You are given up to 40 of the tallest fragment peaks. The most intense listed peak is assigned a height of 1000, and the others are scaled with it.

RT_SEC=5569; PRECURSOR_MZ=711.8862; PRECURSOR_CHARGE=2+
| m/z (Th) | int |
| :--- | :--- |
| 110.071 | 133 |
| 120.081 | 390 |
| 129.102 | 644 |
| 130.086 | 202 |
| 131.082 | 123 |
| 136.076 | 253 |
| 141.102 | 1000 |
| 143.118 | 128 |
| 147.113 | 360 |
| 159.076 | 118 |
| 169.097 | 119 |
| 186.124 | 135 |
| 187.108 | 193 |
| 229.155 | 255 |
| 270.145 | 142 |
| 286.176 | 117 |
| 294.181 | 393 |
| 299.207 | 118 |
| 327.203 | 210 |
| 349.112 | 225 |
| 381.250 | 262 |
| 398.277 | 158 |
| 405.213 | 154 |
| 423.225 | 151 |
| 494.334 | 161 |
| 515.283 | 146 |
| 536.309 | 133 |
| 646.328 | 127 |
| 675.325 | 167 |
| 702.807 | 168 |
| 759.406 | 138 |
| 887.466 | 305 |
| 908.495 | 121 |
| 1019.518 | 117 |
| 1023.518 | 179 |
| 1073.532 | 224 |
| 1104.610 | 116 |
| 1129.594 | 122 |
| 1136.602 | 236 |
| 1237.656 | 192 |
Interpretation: (+57.02)-KTIDMLQIEFK - 0.60; or K(+57.02)TIDMLQIEFK - 0.25
The peaks do not settle the modification site.
Protein match: Peripherin-2 (PRPH2, P17810) | Position in protein: 154-164 | Neutral mass: 1421.758 Da
Annotated peaks for the first candidate: F immonium at 120.081, y1-H2O at 129.102, y1-NH3 at 130.086, y1 at 147.113, b1 at 186.124, b2-NH3 at 270.145, y2 at 294.181, y3-H2O at 405.213, y3 at 423.225, b4 at 515.283, y4 at 536.309, b5 at 646.328, b6 at 759.406, b7 at 887.466, y7 at 908.495, y8 at 1023.518, b9 at 1129.594, y9 at 1136.602, y10 at 1237.656

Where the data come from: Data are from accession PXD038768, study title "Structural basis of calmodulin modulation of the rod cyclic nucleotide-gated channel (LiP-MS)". The sample derives from Bos taurus. Conditions of this sample: material: rod outer segment membranes. Proteins were cut into peptides with trypsin. MS2 spectra: HCD, acquired on Orbitrap Exploris 480.